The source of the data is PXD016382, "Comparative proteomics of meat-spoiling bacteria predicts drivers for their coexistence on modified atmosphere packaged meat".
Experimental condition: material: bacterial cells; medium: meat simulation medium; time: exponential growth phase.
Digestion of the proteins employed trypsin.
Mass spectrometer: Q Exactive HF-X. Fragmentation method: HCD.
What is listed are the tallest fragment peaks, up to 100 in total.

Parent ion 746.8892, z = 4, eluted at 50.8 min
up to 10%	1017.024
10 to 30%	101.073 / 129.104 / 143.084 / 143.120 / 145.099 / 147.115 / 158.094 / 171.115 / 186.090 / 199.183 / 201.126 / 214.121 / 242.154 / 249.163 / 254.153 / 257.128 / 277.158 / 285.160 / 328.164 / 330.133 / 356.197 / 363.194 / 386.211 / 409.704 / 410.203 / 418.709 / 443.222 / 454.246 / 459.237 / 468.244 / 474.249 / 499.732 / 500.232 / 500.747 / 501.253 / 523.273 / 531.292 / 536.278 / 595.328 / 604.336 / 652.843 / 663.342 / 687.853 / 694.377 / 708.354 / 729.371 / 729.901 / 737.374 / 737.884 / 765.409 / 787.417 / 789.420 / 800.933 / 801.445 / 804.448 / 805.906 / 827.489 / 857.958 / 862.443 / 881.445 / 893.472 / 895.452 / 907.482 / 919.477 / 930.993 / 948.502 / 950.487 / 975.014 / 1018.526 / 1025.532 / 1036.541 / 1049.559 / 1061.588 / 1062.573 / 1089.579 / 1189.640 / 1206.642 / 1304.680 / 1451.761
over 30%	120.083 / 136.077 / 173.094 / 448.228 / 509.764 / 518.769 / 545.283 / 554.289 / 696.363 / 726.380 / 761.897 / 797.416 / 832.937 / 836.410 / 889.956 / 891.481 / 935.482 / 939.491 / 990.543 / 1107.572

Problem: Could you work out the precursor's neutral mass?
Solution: M = (m/z − 1.00728) × 4 = 2983.528 Da.

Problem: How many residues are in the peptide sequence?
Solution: The peptide has 30 residues.

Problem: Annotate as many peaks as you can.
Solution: imm(Q) (101.073) | imm(F) (120.083) | y1-H2O (129.104) | internal AA (143.084) | internal AV-CO (143.120) | a2 (145.099) | y1 (147.115) | internal NA-CO (158.094) | internal AV (171.115) | b2 (173.094) | internal NA (186.090) | internal VT (201.126) | internal VN (214.121) | internal NAA (257.128) | internal AVN (285.160) | internal NAAA (328.164) | internal AVNA (356.197) | b5 (386.211) | b9-H2O 2+ (409.704) | b9 2+ (418.709) | y4 (448.228) | b10-H2O 2+ (459.237) | b10 2+ (468.244) | b11-H2O 2+ (509.764) | b11 2+ (518.769) | b6 (523.273) | y10 2+ (531.292) | b12-H2O 2+ (545.283) | b12 2+ (554.289) | y11 2+ (595.328) | y5 (604.336) | y12 2+ (652.843) | b15-NH3 2+ (687.853) | y13-CH4SO 2+ (694.377) | b15 2+ (696.363) | b8 (708.354) | y13 2+ (726.380) | y14-CH4SO 2+ (729.901) | y14 2+ (761.897) | y7-NH3 (787.417) | y15 2+ (797.416) | y16-CH4SO 2+ (800.933) | y7 (804.448) | y8-CH4SO (827.489) | y16 2+ (832.937) | b9 (836.410) | y17-CH4SO 2+ (857.958) | y17-NH3 2+ (881.445) | y17 2+ (889.956) | y8 (891.481) | a10 (907.482) | b10 (935.482) | y18 2+ (939.491) | y19 2+ (975.014) | y9 (990.543) | y20-NH3 2+ (1017.024) | b11-H2O (1018.526) | y20 2+ (1025.532) | b11 (1036.541) | y10 (1061.588) | b12 (1107.572) | y11 (1189.640) | b13 (1206.642) | y12 (1304.680) | y13 (1451.761)

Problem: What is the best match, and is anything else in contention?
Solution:
- ATGGVHNAQVTAVNAAAFDQAVSSLRPM(ox)GK (confidence 0.99)

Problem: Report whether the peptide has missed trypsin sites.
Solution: No.